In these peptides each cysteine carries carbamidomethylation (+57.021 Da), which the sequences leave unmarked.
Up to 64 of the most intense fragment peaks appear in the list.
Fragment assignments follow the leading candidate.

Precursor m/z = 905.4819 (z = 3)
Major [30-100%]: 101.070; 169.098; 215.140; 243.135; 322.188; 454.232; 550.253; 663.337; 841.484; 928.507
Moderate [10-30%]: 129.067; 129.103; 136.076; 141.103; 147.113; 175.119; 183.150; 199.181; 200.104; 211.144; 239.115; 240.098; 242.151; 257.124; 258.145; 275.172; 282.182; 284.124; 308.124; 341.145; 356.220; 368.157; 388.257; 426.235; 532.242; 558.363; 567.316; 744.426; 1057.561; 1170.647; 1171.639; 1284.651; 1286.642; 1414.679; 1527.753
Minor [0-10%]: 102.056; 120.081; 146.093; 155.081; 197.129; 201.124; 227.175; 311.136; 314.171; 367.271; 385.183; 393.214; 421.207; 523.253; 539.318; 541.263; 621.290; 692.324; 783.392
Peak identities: y1 147.113; y2 275.172; y3 388.257; y5 558.363; y7 744.426; y8 841.484; y9 928.507; y10 1057.561; y11 1170.647; b2 243.135; b3 356.220; b6 663.337; y1-H2O 129.103; y2-NH3 258.145; b12-NH3 1286.642; b13-NH3 1414.679; a2 215.140; int PG 155.081; int IL-CO 199.181; int AQ 200.104; int IS 201.124; int IL 227.175; int QI 242.151; int QQ 257.124; int PGE 284.124; int SGY 308.124; int IEA 314.171; int PGEG 341.145; int QQQ 385.183; int ISGY 421.207; int PGEGI 454.232; int PGEGII 567.316; immonium Q 101.070; immonium E 102.056; immonium Y 136.076
Top hit: IEISGYIEAAQQQILESPGEGIIQK
Confidence: very high, 99%
Modified residues: none; Mass error: +2.4 ppm; Backbone bonds with an ion: 12 of 24; Observed mass: 2713.424 Da; Residues the ladder does not order: I1-E2, S4-Y6, I7-I14, G19-E20, G21-I22

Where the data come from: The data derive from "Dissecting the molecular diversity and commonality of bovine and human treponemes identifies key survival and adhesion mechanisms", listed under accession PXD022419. Conditions of this sample: material: cell pellet. Proteolytic enzyme: trypsin. The instrument used was Q Exactive.